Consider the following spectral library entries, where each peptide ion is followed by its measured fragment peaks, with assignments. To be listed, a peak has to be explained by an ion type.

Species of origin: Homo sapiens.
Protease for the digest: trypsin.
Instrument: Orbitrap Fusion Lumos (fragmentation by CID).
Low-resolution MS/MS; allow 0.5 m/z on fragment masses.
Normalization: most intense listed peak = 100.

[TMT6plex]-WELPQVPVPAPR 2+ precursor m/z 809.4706
255.23 | 6 = y2-NH3
388.33 | 12 = a1
416.32 | 24 = b1
423.21 | 6 = y4-NH3
440.27 | 17 = y4
517.33 | 13 = a2
545.38 | 100 = b2
630.42 | 10 = a3
636.48 | 35 = y6
658.43 | 81 = b3
735.52 | 8 = y7
883.60 | 16 = b5
960.60 | 99 = y9
982.63 | 28 = b6
1073.72 | 31 = y10
1178.77 | 16 = b8
1202.82 | 19 = y11
Probability: 99%